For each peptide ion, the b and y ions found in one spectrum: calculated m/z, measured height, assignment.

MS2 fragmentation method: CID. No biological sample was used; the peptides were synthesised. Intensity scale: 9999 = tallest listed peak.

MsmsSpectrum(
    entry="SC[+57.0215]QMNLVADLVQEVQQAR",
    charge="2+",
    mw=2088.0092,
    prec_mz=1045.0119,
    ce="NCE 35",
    mzs=[374.215, 376.129, 502.273, 507.169, 535.801, 593.315, 601.342, 621.212, 628.833, 678.367, 730.384, 734.296, 734.910, 791.931, 833.364, 857.451, 858.443, 904.402, 921.481, 957.511, 1001.496, 1019.428, 1070.595, 1132.513, 1185.622, 1231.581, 1256.659, 1355.728, 1359.640, 1468.812, 1488.682, 1582.855, 1587.750, 1713.895, 1715.809, 1843.868, 1914.905],
    intensities=[1000, 500, 3601, 300, 200, 100, 1999, 300, 200, 200, 3701, 2300, 700, 300, 1899, 500, 7699, 1500, 900, 5097, 1800, 2500, 2500, 1800, 5200, 3798, 9999, 4899, 1200, 1200, 1200, 800, 1800, 300, 900, 600, 1000],
    ann=["y3+", "b3+", "y4+", "b4+", "y9++", "y10++", "y5+", "b5+", "y11++", "y12++", "y6+", "b6+", "y13++", "y14++", "b7+", "y15++", "y7+", "b8+", "y16++", "y8+", "y17++", "b9+", "y9+", "b10+", "y10+", "b11+", "y11+", "y12+", "b12+", "y13+", "b13+", "y14+", "b14+", "y15+", "b15+", "b16+", "b17+"]
)

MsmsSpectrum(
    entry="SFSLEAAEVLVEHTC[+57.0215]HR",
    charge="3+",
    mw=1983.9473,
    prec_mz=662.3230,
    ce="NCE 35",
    mzs=[235.108, 322.140, 469.717, 526.259, 564.266, 573.256, 575.793, 635.304, 640.314, 675.833, 711.351, 775.873, 832.415, 837.396, 875.931, 1047.536],
    intensities=[800, 300, 400, 200, 200, 200, 200, 300, 400, 800, 1500, 2099, 1200, 1100, 9999, 100],
    ann=["b2+", "b3+", "y7++", "y8++", "b5+", "y4+", "y9++", "b6+", "y10++", "y11++", "y12++", "y13++", "y14++", "b15++", "y15++", "b10+"]
)

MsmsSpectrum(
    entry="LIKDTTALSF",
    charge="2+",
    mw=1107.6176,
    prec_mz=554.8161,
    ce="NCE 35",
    mzs=[166.086, 227.175, 253.118, 355.270, 366.202, 372.219, 428.761, 437.239, 441.732, 470.297, 472.277, 498.274, 538.287, 571.345, 639.335, 672.393, 743.430, 754.362, 856.514, 882.457, 943.546],
    intensities=[1600, 1600, 5600, 300, 900, 200, 500, 600, 500, 300, 9999, 600, 900, 2600, 100, 1000, 2300, 400, 8398, 4799, 2600],
    ann=["y1+", "b2+", "y2+", "b3+", "y3+", "b7++", "b8++", "y4+", "y8++", "b4+", "b9++", "y9++", "y5+", "b5+", "y6+", "b6+", "b7+", "y7+", "b8+", "y8+", "b9+"]
)